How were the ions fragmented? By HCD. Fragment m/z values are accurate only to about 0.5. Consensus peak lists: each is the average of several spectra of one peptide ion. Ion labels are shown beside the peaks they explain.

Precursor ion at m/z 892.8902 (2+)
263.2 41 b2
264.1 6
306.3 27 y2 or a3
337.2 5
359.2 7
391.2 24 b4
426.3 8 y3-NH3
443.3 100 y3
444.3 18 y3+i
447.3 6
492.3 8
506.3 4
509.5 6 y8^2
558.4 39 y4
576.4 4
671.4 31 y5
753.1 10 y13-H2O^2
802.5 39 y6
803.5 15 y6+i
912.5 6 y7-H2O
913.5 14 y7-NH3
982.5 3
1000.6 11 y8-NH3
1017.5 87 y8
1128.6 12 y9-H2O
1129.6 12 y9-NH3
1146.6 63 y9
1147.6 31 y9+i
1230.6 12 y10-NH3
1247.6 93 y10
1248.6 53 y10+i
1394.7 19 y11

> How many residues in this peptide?
15 residues long.

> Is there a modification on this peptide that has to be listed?
Nope.

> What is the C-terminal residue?
The residue is arginine (R).

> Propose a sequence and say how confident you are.
#1 FDAGFTESQMLDHMR (99%)

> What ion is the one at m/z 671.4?
The ion y5 accounts for m/z 671.4: the last 5 residues (LDHMR), charge 1+.

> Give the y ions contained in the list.
y3, y4, y5, y6, y8, y9, y10 and y11.

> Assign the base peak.
The signal at m/z 443.3 corresponds to y3, namely the last 3 residues (HMR), charge 1+.